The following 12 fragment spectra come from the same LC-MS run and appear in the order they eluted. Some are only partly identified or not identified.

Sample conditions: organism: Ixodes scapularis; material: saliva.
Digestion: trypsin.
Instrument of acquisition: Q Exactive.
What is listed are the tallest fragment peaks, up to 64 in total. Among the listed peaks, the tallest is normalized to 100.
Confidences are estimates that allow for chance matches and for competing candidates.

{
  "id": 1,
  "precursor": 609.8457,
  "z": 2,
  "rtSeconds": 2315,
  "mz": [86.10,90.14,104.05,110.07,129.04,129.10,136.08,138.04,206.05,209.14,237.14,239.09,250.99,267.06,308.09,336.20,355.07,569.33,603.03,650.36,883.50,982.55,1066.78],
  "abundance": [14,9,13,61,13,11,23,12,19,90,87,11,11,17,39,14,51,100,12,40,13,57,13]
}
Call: HVVSQVPPVEK
How sure: leaning, 65%
Other contenders: something unlisted - doubtful, 35%
Labelled peaks:
110.07 Imm-H
129.10 y1-H2O+
209.14 a2+
237.14 b2+
336.20 b3+
569.33 y5+
650.36 b6+
883.50 y8+
982.55 y9+

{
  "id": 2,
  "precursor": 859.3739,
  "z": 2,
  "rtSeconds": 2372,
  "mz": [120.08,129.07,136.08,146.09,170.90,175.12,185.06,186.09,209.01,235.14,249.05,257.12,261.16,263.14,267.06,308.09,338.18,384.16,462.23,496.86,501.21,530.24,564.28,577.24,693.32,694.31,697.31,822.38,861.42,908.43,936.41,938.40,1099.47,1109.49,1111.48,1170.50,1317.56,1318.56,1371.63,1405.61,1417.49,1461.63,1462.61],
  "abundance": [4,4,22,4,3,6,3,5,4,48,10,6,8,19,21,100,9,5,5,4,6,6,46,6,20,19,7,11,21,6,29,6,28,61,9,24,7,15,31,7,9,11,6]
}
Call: AGQGSFAYN(deam)QGSSSNNK
How sure: tentative, 55%
Other contenders: AGQGSFAYNQ(deam)GSSSNNK - doubtful, 30%; AGQGSFAYNQGSSSN(deam)NK - doubtful, 5%
Labelled peaks under the best match:
120.08 Imm-F
129.07 b2+
136.08 Imm-Y
257.12 b3+
261.16 y2+
384.16 b5-NH3+
462.23 y4+
530.24 b6-H2O+
577.24 y11-NH3++
693.32 y7+
936.41 y9+
1099.47 y10+
1170.50 y11+
1317.56 y12+
1461.63 y14+

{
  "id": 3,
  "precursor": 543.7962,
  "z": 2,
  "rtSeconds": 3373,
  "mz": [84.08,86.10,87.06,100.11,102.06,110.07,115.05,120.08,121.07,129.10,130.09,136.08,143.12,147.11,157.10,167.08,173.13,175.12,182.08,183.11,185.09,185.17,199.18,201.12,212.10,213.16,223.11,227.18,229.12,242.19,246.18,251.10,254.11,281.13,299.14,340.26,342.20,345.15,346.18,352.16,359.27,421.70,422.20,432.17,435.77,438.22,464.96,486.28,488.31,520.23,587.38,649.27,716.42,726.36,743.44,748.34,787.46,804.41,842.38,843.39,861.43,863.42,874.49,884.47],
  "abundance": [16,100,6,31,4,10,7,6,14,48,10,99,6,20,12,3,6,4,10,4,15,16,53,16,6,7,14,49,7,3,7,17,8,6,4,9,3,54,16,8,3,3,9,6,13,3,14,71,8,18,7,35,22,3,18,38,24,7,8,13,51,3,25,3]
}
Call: GGPSAEVELVK as its M+1 isotope
How sure: confident, 99%
Bond coverage: 9 of 10
Labelled peaks:
84.08 Imm-K-NH3
86.10 Imm-L/I
87.06 a2+
102.06 Imm-E
115.05 b2+
129.10 y1-H2O+
130.09 y1-NH3+
147.11 y1+
212.10 b3+
246.18 y2+
281.13 b4-H2O+
299.14 b4+
342.20 internal-VEL
352.16 b5-H2O+
359.27 y3+
486.28 y9++
488.31 y4+
587.38 y5+
716.42 y6+
787.46 y7+
874.49 y8+

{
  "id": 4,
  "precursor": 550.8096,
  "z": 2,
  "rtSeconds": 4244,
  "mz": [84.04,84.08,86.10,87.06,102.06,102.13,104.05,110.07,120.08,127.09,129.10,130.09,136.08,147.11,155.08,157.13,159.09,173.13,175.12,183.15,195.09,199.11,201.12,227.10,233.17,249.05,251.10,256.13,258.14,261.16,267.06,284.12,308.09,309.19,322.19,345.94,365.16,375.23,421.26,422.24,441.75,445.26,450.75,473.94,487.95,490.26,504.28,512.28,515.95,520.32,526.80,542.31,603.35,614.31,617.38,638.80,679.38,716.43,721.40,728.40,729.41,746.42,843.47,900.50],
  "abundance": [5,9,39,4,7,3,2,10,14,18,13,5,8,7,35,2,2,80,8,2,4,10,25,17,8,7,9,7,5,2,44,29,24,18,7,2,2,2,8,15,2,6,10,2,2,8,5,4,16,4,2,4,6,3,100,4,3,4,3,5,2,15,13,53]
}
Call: SLGPEPVVFR
How sure: confident, 99%
Error: +1.9 ppm; Bond coverage: 8 of 9
Labelled peaks:
84.04 Imm-E-H2O
86.10 Imm-L/I
102.06 Imm-E
120.08 Imm-F
127.09 internal-GP-CO
155.08 internal-GP
173.13 a2+
175.12 y1+
199.11 internal-PE-CO
201.12 b2+
227.10 internal-PE
258.14 b3+
284.12 internal-GPE
309.19 y5++
322.19 y2+
421.26 y3+
422.24 y7++
441.75 y8-H2O++
450.75 y8++
520.32 y4+
617.38 y5+
746.42 y6+
843.47 y7+
900.50 y8+

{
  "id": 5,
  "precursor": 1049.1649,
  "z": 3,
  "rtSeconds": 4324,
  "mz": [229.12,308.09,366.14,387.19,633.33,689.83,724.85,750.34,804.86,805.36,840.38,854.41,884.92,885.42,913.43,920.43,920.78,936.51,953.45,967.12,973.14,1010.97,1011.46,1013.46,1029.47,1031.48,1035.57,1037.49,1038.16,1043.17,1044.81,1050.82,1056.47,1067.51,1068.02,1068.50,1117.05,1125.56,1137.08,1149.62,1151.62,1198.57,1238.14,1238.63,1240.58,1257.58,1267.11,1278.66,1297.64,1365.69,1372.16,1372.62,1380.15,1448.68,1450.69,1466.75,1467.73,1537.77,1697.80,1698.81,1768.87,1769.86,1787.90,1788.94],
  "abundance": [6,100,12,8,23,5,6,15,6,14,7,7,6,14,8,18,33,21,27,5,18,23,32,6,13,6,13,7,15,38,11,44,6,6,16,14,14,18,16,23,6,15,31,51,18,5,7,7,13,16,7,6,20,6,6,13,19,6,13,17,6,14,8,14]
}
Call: LDGTPEHYVIN(deam)HAC(cam)ATSENVFRPFGQGK
How sure: confident, 99%
Error: +0.2 ppm; Bond coverage: 19 of 27
Labelled peaks:
229.12 b2+
387.19 b4+
633.33 y6+
724.85 b13++
750.34 b7+
804.86 b14++
840.38 b15++
884.92 y16++
936.51 y8+
953.45 y17++
1010.97 y18++
1011.46 y27+++
1035.57 y9+
1043.17 precursor-H2O+++
1067.51 y19++
1117.05 y20++
1125.56 b10+
1149.62 y10+
1198.57 y21++
1240.58 b11+
1267.11 y22++
1278.66 y11+
1365.69 y12+
1380.15 y24++
1448.68 b13+
1450.69 y26-NH3++
1466.75 y13+
1537.77 y14+
1697.80 y15+
1698.81 y15+ isotope
1768.87 y16+

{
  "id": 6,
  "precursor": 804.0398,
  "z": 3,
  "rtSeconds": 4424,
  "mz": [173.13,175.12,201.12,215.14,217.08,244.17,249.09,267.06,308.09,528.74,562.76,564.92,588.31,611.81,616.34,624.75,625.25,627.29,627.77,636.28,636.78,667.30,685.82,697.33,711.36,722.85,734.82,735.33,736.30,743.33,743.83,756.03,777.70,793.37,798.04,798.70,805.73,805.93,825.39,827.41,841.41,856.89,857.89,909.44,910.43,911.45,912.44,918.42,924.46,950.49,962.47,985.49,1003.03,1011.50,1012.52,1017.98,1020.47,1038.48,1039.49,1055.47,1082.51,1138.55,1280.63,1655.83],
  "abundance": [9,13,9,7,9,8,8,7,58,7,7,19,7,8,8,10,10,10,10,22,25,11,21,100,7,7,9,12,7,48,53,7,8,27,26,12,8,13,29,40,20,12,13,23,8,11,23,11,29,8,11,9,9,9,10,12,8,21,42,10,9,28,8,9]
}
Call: EDLFRPC(cam)HSEVDVQPFYDR as its M+1 isotope
How sure: fairly confident, 90%
Bond coverage: 8 of 18
Labelled peaks:
175.12 y1+
217.08 a2+
562.76 b9-H2O++
627.77 b10-NH3++
636.28 b10++
636.78 b10++ isotope
685.82 b11++
697.33 y5+
734.82 b12-NH3++
735.33 b12-NH3++ isotope
743.33 b12++
743.83 b12++ isotope
798.04 precursor-NH3+++
825.39 y6+
856.89 b14++
918.42 b7+
924.46 y7+
1039.49 y8+
1055.47 b8+
1138.55 y9+

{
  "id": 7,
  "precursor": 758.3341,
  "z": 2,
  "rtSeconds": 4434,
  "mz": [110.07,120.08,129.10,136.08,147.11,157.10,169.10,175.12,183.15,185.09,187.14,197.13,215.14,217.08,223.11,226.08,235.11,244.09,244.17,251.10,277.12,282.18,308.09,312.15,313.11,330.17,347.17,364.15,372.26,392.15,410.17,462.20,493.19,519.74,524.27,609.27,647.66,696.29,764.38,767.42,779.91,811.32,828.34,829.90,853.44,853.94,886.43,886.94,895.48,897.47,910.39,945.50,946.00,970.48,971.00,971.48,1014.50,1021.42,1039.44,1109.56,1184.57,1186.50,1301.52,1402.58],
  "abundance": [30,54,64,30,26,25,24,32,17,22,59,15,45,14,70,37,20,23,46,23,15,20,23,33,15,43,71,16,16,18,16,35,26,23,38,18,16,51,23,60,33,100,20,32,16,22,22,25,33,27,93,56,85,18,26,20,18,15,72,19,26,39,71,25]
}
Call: ITDFEVDSFN(deam)GDR
How sure: confident, 99%
Error: +0.7 ppm; Bond coverage: 11 of 12
Labelled peaks:
120.08 Imm-F
175.12 y1+
187.14 a2+
197.13 b2-H2O+
215.14 b2+
217.08 internal-TD
235.11 internal-SF
277.12 internal-FE
312.15 b3-H2O+
330.17 b3+
347.17 y3+
364.15 internal-TDF
392.15 internal-DFE
462.20 y4+
493.19 internal-TDFE
609.27 y5+
696.29 y6+
811.32 y7+
910.39 y8+
1021.42 y9-H2O+
1039.44 y9+
1186.50 y10+
1301.52 y11+
1402.58 y12+

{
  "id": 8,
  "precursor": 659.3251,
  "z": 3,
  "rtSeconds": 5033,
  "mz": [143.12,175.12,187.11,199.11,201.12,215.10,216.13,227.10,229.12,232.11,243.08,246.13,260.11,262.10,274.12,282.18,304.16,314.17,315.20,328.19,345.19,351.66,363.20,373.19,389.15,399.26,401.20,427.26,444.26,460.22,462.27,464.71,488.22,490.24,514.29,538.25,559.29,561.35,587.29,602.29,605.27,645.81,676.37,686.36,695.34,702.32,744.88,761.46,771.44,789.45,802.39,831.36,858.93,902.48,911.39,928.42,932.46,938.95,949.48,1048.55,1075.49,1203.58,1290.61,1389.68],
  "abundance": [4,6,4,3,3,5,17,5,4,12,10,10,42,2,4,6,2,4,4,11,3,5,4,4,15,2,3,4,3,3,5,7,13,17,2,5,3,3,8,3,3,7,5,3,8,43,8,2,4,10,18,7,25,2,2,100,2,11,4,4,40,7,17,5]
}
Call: VC(cam)LDVVSKFPEPDWER
How sure: leaning, 75%
Other contenders: something unlisted - doubtful, 25%
Labelled peaks:
175.12 y1+
187.11 internal-VS
199.11 internal-PE-CO
201.12 internal-LD-CO
215.10 internal-DV
216.13 internal-SK
227.10 internal-PE
229.12 internal-LD
232.11 a2+
246.13 internal-C(cam)L-CO
260.11 b2+
274.12 internal-C(cam)L
304.16 y2+
314.17 internal-DVV
315.20 internal-VSK
328.19 internal-LDV
345.19 internal-SKF-H2O
351.66 y5++
363.20 internal-SKF
373.19 b3+
389.15 internal-C(cam)LD
401.20 internal-DVVS
427.26 internal-LDVV
460.22 a4+
462.27 internal-VSKF
464.71 y7++
488.22 b4+
490.24 y3+
538.25 y8++
559.29 a5+
587.29 b5+
602.29 y9++
605.27 y4+
645.81 y10++
695.34 y11++
702.32 y5+
744.88 y12++
802.39 y13++
831.36 y6+
858.93 y14++
911.39 y7-NH3+
928.42 y7+
938.95 y15++
1048.55 b9+
1075.49 y8+
1203.58 y9+
1290.61 y10+
1389.68 y11+

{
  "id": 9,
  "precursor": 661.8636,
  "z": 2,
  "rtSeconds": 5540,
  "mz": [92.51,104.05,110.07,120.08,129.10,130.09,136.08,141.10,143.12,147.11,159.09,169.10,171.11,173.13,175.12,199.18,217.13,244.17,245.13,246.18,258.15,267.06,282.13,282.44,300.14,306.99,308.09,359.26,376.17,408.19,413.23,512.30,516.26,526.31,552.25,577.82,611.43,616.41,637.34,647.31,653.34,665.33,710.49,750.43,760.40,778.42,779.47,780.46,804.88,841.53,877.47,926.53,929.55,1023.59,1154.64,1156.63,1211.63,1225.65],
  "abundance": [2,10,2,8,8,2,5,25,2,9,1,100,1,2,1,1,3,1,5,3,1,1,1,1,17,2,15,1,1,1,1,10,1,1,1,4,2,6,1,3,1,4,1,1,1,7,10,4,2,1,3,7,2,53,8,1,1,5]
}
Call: PAMPFYGSLLVK
How sure: confident, 99%
Error: +1.7 ppm; Bond coverage: 9 of 11
Labelled peaks:
104.05 Imm-M
120.08 Imm-F
129.10 y1-H2O+
130.09 y1-NH3+
136.08 Imm-Y
141.10 a2+
147.11 y1+
169.10 b2+
217.13 internal-PF-CO
245.13 internal-PF
246.18 y2+
258.15 internal-GSL
282.13 b3-H2O+
300.14 b3+
359.26 y3+
376.17 internal-MPF
408.19 internal-PFY
512.30 y9++
577.82 y10++
616.41 y6+
665.33 internal-PFYGSL
779.47 y7+
926.53 y8+
1023.59 y9+
1154.64 y10+
1225.65 y11+

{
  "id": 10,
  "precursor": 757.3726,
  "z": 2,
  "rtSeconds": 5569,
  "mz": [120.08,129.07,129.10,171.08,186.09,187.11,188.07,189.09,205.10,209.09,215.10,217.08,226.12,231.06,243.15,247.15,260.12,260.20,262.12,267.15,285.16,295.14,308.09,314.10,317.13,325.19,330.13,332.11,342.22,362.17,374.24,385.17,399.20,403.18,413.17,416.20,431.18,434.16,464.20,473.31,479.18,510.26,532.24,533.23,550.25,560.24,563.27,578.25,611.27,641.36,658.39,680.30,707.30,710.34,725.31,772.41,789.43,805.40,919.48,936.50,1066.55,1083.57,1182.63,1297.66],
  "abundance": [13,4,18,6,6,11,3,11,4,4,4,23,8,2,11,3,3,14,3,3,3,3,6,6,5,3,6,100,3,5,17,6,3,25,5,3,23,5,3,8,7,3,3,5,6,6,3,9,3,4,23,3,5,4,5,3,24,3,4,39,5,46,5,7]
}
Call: TDDVFFMGQVNKL
How sure: leaning, 75%
Other contenders: something unlisted - doubtful, 25%
Labelled peaks:
120.08 Imm-F
186.09 internal-GQ
187.11 internal-DV-CO
189.09 a2+
215.10 internal-DV
217.08 b2+
231.06 internal-DD
243.15 internal-NK
247.15 internal-VF
260.20 y2+
267.15 internal-FF-CO
285.16 internal-GQV
295.14 internal-FF
314.10 b3-H2O+
317.13 internal-MGQ
330.13 internal-DDV
332.11 b3+
342.22 internal-VNK
362.17 internal-DVF
374.24 y3+
399.20 internal-GQVN
403.18 a4+
413.17 b4-H2O+
416.20 internal-MGQV
431.18 b4+
464.20 internal-FMGQ
473.31 y4+
550.25 a5+
560.24 b5-H2O+
578.25 b5+
641.36 y6-NH3+
658.39 y6+
707.30 b6-H2O+
725.31 b6+
772.41 y7-NH3+
789.43 y7+
919.48 y8-NH3+
936.50 y8+
1066.55 y9-NH3+
1083.57 y9+
1182.63 y10+
1297.66 y11+

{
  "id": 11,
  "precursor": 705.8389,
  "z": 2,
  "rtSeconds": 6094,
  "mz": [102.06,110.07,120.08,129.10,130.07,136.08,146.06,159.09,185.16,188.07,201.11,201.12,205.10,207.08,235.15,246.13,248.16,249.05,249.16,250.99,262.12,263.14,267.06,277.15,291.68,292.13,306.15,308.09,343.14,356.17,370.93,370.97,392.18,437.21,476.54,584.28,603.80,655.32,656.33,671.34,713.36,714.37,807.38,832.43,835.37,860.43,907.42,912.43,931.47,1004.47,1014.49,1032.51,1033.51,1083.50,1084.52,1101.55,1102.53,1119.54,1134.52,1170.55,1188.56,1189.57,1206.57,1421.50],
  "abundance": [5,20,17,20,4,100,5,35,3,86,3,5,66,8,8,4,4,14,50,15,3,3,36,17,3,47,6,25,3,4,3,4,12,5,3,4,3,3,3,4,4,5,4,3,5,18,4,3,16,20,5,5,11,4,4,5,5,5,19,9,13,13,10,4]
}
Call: YLDLAHFATSSW
How sure: confident, 99%
Error: +1.2 ppm; Bond coverage: 9 of 11
Labelled peaks:
110.07 Imm-H
120.08 Imm-F
136.08 Imm-Y
159.09 Imm-W
205.10 y1+
249.16 a2+
277.15 b2+
292.13 y2+
356.17 internal-AHF
392.18 b3+
437.21 internal-DLAH
713.36 b6+
835.37 y7+
860.43 b7+
931.47 b8+
1032.51 b9+
1101.55 b10-H2O+
1119.54 b10+
1134.52 y10+
1188.56 b11-H2O+
1189.57 b11-H2O+ isotope
1206.57 b11+

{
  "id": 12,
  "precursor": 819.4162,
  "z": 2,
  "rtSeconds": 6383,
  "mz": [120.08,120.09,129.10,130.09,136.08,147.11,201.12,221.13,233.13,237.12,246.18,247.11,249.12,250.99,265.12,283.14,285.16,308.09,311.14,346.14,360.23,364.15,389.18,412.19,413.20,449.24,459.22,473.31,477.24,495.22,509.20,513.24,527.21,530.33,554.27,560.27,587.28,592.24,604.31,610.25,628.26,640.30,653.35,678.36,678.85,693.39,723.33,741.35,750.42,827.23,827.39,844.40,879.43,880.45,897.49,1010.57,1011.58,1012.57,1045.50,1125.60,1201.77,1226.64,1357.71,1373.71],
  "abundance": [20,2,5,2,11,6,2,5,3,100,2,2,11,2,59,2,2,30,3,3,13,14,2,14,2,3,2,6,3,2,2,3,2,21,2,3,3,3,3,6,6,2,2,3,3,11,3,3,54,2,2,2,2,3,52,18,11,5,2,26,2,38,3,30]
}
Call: TYFTDLFGYGLNVK
How sure: leaning, 75%
Other contenders: something unlisted - doubtful, 25%
Labelled peaks:
120.08 Imm-F
129.10 y1-H2O+
130.09 y1-NH3+
136.08 Imm-Y
147.11 y1+
221.13 internal-FT-CO
237.12 a2+
246.18 y2+
247.11 b2-H2O+
249.12 internal-FT
265.12 b2+
283.14 internal-YF-CO
285.16 internal-GLN
311.14 internal-YF
346.14 internal-FTD-H2O
360.23 y3+
364.15 internal-FTD
412.19 b3+
449.24 y8++
473.31 y4+
477.24 internal-FTDL
495.22 b4-H2O+
513.24 b4+
527.21 internal-YFTD
530.33 y5+
610.25 b5-H2O+
628.26 b5+
678.36 y12-H2O++
678.85 y12-NH3++
693.39 y6+
723.33 b6-H2O+
741.35 b6+
750.42 y7+
880.45 y8-NH3+
897.49 y8+
1010.57 y9+
1125.60 y10+
1226.64 y11+
1373.71 y12+